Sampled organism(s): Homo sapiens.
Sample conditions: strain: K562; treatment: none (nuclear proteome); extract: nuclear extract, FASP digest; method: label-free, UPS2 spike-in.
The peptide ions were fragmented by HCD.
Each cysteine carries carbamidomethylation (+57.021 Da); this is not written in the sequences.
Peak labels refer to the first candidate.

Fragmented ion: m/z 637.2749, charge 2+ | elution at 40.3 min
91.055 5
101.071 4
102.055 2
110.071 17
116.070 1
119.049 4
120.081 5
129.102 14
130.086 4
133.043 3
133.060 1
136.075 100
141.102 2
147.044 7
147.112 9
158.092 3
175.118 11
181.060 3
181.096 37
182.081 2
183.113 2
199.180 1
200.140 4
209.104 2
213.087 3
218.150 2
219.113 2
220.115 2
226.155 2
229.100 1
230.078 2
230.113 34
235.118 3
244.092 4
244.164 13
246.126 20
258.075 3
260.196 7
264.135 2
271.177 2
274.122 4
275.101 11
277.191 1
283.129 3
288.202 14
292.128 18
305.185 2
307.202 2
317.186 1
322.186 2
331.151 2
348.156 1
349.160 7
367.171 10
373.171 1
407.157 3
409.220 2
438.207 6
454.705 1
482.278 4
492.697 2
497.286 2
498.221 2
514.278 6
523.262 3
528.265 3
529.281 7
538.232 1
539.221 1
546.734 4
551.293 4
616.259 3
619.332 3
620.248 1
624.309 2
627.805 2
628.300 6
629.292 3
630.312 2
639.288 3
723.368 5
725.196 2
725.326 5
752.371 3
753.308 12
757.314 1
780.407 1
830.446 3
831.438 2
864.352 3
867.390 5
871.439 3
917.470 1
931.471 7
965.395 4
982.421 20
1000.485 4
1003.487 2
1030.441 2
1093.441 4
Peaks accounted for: 133.060 (y1 +N), 230.113 (y2 +P), 367.171 (y3 +H), 438.207 (y4 +A), 551.293 (y5 +L), 752.371 (y7 +NS), 867.390 (y8 +D), 982.421 (y9 +D), 292.128 (b2 +YQ), 407.157 (b3 +D), 213.087 (y2-NH3), 349.160 (y3-H2O), 965.395 (y9-NH3), 1093.441 (y10-NH3), 546.734 (y10-H2O^2), 274.122 (b2-H2O), 275.101 (b2-NH3), 264.135 (a2), 209.104 (int AH), 230.078 (int DN), 235.118 (int HP), 244.092 (int QD), 322.186 (int LAH), 409.220 (int SLAH), 101.071 (Imm-Q), 110.071 (Imm-H), 136.075 (Imm-Y)
First choice: YQDDNSLAHPN (0.99)
Calculated mass: 1272.5371 Da
Precursor error: -1.4 ppm
Protein's organism: Homo sapiens
Measured neutral mass: 1272.535 Da